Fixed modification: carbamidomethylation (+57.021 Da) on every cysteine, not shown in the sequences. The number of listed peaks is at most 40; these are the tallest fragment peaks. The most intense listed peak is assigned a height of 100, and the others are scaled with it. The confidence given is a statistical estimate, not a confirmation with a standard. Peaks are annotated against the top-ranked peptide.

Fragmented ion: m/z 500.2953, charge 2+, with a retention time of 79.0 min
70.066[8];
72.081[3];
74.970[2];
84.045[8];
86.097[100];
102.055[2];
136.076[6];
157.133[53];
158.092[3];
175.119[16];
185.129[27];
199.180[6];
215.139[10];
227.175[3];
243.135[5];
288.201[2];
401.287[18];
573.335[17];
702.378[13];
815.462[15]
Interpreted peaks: y1 +R (175.119) | y2 +L (288.201) | y3 +L (401.287) | y5 +GD (573.335) | y6 +E (702.378) | y7 +L (815.462) | b2 +AL (185.129) | y1-NH3 (158.092) | a2 (157.133) | int LL-CO (199.180) | int LE-CO (215.139) | int LL (227.175) | int LE (243.135) | Imm-E-H2O (84.045) | Imm-L/I (86.097) | Imm-E (102.055)
Proposed peptide: ALLEGDLLR
Reliability: very high, 99%
Not ruled out: -
Calculated mass: 998.5760 Da
Matched intensity: 94%
Neutral mass: 998.576 Da
Order taken from the database: A1-L2, G5-D6

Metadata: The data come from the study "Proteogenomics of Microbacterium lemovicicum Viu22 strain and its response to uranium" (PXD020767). The sample analysed here came from Microbacterium sp. LEw-1055. The sample: strain: Viu22. Digestion protease: trypsin. Spectra from Q Exactive HF.